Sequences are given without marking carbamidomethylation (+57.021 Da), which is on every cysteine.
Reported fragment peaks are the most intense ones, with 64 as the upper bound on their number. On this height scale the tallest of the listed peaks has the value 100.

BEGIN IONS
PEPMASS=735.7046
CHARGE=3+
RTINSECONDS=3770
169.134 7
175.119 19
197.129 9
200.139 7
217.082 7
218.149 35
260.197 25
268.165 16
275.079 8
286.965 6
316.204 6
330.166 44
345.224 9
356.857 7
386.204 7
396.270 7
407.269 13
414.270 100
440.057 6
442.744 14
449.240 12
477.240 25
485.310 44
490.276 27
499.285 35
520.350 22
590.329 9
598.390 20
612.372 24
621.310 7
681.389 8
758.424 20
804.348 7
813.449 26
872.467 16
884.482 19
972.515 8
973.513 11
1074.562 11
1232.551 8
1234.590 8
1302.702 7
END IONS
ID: KGEAIISNASCTTNCLAPVAK
Conf.: 0.99
PTMs: only the fixed ones; Bonds covered: 14 of 20; Protein match: Glyceraldehyde-3-phosphate dehydrogenase (cbbG2, Q1LJ24); Measured neutral mass: 2204.092 Da; Specificity: one end was not made by the enzyme
Annotated peaks: 169.134 -> internal-PV-28, 197.129 -> internal-PV, 200.139 -> y2-18, 218.149 -> y2, 268.165 -> internal-APV, 275.079 -> internal-NC, 386.204 -> b4, 414.270 -> y4, 442.744 -> b9(2+), 485.310 -> y5, 499.285 -> b5, 598.390 -> y6, 612.372 -> b6, 681.389 -> b7-18, 758.424 -> y7, 813.449 -> b8, 872.467 -> y8, 884.482 -> b9, 973.513 -> y9, 1074.562 -> y10, 1234.590 -> y11

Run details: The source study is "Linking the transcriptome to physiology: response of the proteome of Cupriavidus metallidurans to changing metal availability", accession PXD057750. The sample was sourced from Cupriavidus metallidurans CH34. Sample conditions: medium: Tris-buffered mineral salt medium with sodium gluconate. Digestion protease: trypsin. For these measurements the instrument was Orbitrap Exploris 480 and fragmentation was done by HCD.